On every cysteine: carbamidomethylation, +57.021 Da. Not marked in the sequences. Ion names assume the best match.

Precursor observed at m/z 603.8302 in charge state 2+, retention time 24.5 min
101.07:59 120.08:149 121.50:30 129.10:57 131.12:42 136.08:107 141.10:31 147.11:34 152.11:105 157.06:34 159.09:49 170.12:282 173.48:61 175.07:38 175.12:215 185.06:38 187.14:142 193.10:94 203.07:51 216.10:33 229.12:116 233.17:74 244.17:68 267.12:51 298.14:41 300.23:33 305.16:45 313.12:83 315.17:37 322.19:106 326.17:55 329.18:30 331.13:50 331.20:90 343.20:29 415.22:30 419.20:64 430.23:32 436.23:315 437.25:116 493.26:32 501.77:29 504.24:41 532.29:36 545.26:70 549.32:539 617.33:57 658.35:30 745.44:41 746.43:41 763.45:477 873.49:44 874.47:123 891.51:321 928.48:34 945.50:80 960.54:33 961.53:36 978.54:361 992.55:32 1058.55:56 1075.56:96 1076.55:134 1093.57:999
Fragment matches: imm(Q) 101.07, imm(F) 120.08, internal-DS-28 175.07, y1 175.12, internal-DS-18 185.06, internal-DS 203.07, internal-SQ 216.10, b2 229.12, b3-18 298.14, y2-17 305.16, internal-DSQ-18 313.12, y2 322.19, internal-DSQ 331.13, internal-QK(hib) 343.20, y3-17 419.20, internal-SQK(hib) 430.23, y3 436.23, y4-17 532.29, internal-DSQK(hib) 545.26, y4 549.32, b5 658.35, y5-17 746.43, y5 763.45, y6 891.51, y7 978.54, y8-18 1075.56, y8-17 1076.55, y8 1093.57
ID: IDSQK(hib)LNFR
Posterior probability: 90%
Chemical formula: C53H87N15O17
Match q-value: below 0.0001
Protein: Microtubule-associated protein 2 (Map2, P20357)
Location: 1758-1766
Species: Mus musculus
Observed mass: 1205.646 Da
Residues the ladder does not order: none

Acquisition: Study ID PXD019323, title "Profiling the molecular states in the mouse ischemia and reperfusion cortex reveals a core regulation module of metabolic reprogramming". Material from Mus musculus was analysed. Proteolytic enzyme: trypsin. Data were collected with HCD fragmentation on Q Exactive Plus.